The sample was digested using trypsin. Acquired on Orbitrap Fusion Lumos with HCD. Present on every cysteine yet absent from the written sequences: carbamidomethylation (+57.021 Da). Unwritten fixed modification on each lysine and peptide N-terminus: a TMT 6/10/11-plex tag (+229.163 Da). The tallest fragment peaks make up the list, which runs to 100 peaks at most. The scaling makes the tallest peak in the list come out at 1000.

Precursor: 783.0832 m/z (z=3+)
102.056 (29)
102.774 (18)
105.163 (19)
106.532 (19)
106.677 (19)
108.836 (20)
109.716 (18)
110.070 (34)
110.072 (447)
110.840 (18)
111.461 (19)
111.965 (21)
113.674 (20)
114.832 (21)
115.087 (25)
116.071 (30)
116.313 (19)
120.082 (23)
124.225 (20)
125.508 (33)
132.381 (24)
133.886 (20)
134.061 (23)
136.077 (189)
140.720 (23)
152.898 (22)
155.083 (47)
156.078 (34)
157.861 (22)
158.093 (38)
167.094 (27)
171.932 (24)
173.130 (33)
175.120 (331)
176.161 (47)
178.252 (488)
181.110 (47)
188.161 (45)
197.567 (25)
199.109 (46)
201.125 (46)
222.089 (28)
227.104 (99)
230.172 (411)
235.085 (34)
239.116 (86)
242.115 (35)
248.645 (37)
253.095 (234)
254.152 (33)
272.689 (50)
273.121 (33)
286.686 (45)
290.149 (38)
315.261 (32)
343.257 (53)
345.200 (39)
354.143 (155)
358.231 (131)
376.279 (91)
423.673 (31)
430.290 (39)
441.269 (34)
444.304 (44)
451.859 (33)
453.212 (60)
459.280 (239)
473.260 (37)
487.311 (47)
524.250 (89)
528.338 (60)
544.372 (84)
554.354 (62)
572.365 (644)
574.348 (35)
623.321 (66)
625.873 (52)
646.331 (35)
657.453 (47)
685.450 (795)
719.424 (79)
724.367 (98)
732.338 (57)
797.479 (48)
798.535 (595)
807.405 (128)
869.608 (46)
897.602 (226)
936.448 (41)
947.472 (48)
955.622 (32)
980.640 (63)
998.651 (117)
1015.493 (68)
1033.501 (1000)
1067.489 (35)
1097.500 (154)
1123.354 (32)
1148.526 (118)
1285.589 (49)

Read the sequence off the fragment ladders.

In neutral form, the 3+ precursor at m/z 783.0832 has a mass of 2346.228 Da.

y series from the C-terminal end, starting value H2O + H+ (19.018):
y1 175.120: +156.102 = R
y2 290.149: +115.029 = D
y4 524.250: +234.101 = a gap that fits A + Y, or F + S, or H + P (order open)
y5 623.321: +99.071 = V
y6 724.367: +101.046 = T
y(n) 1097.500: +373.133 = residues left unassigned
Spacing between the final y ion and MH+: 1249.74 = residues left unassigned

b ladder from the N-terminus, baseline proton = 1.007:
b1 358.231: +357.224 = Q with the terminal +229.16
b2 459.280: +101.049 = T
b3 572.365: +113.085 = L/I
b4 685.450: +113.085 = L/I
b5 798.535: +113.085 = L/I
b6 897.602: +99.067 = V
b7 998.651: +101.049 = T

Across the two ladders, b 998.651 to the complement of y 1097.500: 252.09 = a gap that fits D + H (order open)

Sequence with mass gaps: QTLLLVT<252.09><373.133>TV<234.101>DR. L = Leu or Ile.

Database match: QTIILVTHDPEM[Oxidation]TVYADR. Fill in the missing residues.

252.09 Da is HD, whose residues add up to 252.086.
373.133 Da is PEM[Oxidation], whose residues add up to 373.131.
234.101 Da is YA, whose residues add up to 234.100.
Its calculated mass is 2346.209 Da, and the precursor gives 2346.228.

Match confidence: firm, 99%
Annotated peaks:
102.056  imm(E)
110.072  imm(H)
136.077  imm(Y)
158.093  y1-17
173.130  VT-28 internal
175.120  y1
199.109  PE-28 internal
201.125  VT internal
227.104  PE internal
230.172  cleaved tag
239.116  TH internal
253.095  HD internal
273.121  y2-17
290.149  y2
354.143  THD internal
358.231  b1
441.269  b2-18
453.212  VTHD internal
459.280  b2
524.250  y4
544.372  a3
554.354  b3-18
572.365  b3
623.321  y5
625.873  b9(2+)
657.453  a4
685.450  b4
724.367  y6
798.535  b5
807.405  y7-64
869.608  a6
897.602  b6
936.448  y8-64
980.640  b7-18
998.651  b7
1033.501  y9-64
1097.500  y9
1148.526  y10-64
1285.589  y11-64